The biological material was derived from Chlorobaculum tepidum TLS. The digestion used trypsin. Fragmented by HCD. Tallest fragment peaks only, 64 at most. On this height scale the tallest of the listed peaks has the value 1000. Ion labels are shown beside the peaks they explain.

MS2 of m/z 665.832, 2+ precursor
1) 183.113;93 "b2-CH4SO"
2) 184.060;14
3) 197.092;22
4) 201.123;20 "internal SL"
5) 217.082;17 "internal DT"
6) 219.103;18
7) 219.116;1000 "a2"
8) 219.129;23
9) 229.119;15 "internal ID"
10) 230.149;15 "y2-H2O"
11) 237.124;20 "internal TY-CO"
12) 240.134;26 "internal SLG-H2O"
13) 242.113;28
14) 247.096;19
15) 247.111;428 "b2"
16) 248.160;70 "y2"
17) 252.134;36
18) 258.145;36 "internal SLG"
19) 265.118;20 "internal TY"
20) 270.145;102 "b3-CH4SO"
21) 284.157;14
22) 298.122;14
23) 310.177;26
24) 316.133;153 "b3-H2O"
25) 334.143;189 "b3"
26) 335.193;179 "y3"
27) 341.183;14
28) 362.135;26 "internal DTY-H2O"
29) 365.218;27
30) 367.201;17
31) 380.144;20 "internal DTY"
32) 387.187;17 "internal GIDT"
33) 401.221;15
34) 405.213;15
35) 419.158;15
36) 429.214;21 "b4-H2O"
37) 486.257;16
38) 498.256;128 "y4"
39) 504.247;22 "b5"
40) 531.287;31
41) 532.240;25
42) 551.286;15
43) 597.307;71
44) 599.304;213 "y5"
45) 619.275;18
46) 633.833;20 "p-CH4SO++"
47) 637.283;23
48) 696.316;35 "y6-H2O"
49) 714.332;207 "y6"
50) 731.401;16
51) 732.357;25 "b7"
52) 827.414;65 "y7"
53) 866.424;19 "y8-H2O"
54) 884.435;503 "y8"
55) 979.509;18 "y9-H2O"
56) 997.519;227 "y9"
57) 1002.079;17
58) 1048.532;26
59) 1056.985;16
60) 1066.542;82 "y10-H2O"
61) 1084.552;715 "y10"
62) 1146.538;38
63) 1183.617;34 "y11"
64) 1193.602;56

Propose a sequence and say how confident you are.
M(+15.99)VSLGIDTYSTK
Assignment confidence: 0.99
Could also be: nothing close

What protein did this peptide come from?
Photosystem P840 reaction center, large subunit (CT2020, Q8KAY0), residues 121 to 132.

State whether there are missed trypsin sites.
The peptide contains none.

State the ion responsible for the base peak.
The annotation at m/z 219.116 is a2, which stands for the first 2 residues (MV), charge 1+, minus CO.

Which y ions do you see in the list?
y2, y3, y4, y5, y6, y7, y8, y9, y10 and y11.